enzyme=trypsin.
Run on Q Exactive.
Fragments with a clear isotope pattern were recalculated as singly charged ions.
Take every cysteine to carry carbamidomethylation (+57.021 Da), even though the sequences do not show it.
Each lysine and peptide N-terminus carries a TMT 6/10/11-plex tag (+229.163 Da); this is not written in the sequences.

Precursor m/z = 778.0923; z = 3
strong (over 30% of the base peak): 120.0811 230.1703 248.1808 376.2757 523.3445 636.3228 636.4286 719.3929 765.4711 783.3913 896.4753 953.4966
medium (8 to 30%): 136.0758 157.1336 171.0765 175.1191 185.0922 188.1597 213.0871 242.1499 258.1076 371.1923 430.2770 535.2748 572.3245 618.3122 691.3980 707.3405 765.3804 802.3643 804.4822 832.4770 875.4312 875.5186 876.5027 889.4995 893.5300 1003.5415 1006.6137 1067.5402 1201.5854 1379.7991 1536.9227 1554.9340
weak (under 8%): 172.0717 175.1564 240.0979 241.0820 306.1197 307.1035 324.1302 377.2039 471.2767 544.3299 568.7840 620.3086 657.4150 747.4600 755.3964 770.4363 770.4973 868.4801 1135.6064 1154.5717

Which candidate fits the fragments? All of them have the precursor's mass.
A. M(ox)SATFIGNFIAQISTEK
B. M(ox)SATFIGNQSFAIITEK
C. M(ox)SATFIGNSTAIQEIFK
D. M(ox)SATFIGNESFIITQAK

C (M(ox)SATFIGNSTAIQEIFK). Number of matched b and y ions: 9 for A, 9 for B, 14 for C and 9 for D.

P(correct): 98%
Marked peaks: 376.2757 -> y1 | 523.3445 -> y2 | 636.4286 -> y3 | 765.4711 -> y4 | 893.5300 -> y5 | 1006.6137 -> y6 | 377.2039 -> b1 | 535.2748 -> b3 | 636.3228 -> b4 | 783.3913 -> b5 | 896.4753 -> b6 | 953.4966 -> b7 | 1067.5402 -> b8 | 1154.5717 -> b9 | 747.4600 -> y4-H2O | 875.5186 -> y5-H2O | 876.5027 -> y5-NH3 | 471.2767 -> b3-CH4SO | 572.3245 -> b4-CH4SO | 618.3122 -> b4-H2O | 719.3929 -> b5-CH4SO | 765.3804 -> b5-H2O | 832.4770 -> b6-CH4SO | 889.4995 -> b7-CH4SO | 1003.5415 -> b8-CH4SO | 755.3964 -> a5 | 868.4801 -> a6 | 172.0717 -> internal GN | 240.0979 -> internal QE-H2O | 242.1499 -> internal IQ | 258.1076 -> internal QE | 371.1923 -> internal IQE | 120.0811 -> Imm-F | 230.1703 -> intact tag